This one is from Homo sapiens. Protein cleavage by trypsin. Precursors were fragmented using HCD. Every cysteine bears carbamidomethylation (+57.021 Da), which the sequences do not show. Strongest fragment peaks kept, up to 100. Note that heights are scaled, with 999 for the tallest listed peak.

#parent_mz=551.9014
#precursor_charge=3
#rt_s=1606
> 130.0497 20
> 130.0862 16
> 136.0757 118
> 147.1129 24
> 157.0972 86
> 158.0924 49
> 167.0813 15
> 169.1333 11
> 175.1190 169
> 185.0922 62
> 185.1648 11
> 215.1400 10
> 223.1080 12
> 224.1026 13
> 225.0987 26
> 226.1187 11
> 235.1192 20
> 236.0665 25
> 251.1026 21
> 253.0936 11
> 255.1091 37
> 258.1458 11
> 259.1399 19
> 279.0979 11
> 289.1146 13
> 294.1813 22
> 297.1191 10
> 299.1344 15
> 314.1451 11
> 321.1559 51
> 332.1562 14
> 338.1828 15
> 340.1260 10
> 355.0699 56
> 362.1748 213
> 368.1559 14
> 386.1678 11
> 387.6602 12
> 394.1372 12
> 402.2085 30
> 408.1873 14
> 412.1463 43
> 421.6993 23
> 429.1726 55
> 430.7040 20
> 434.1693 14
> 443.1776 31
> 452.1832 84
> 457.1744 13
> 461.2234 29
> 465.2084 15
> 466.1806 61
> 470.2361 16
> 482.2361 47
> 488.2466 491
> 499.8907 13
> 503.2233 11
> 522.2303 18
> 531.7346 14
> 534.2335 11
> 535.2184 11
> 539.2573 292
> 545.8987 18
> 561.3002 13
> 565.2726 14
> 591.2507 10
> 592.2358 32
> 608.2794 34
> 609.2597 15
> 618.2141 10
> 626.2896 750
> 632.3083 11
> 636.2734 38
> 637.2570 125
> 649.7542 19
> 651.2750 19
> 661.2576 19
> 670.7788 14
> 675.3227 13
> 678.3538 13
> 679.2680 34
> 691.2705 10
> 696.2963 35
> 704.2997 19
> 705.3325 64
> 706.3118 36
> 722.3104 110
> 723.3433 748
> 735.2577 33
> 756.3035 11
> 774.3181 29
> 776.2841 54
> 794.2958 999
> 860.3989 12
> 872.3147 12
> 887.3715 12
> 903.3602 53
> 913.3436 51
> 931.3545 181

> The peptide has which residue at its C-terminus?
It is arginine (R).

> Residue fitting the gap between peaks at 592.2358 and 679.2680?
The spacing of 87.0322 matches serine (S), whose residue mass is 87.0320.

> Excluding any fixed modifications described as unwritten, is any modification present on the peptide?
Yes, modified as follows: acetylation on the N-terminus.

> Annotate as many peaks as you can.
794.30  b6
626.29  y6
723.34  y7
539.26  y5
362.17  y7 2+
931.35  b7
175.12  y1
136.08  immonium Y
157.10  PS-CO internal
705.33  y7-H2O
185.09  PS internal
466.18  b7 2+
429.17  b3
776.28  b6-H2O
903.36  a7
321.16  y2-NH3
913.34  b7-H2O
158.09  y1-NH3
482.24  y4
412.15  b3-NH3
706.31  y7-NH3
608.28  y6-H2O
679.27  b5
592.24  b4
225.10  DH-CO internal
421.70  y8-H2O 2+
251.10  YS internal
235.12  HP internal
130.05  a1
430.70  y8 2+
651.28  a5
649.75  b12-H2O 2+
661.26  b5-H2O
522.23  y5-NH3
545.90  precursor-H2O 3+
338.18  y2
299.13  PSGG internal
465.21  y4-NH3
609.26  y6-NH3
167.08  PS-H2O internal
531.73  y10 2+
408.19  y3-NH3
670.78  y12 2+
457.17  b7-H2O 2+
289.11  SGGS internal
860.40  y8
223.11  YS-CO internal
279.10  DY internal
386.17  PSGGS internal
253.09  DH internal
314.15  b2
297.12  b2-NH3
340.13  SDH internal

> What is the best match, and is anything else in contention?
{"(+42.01)-DRDYSDHPSGGSYR": "secure, 99%"}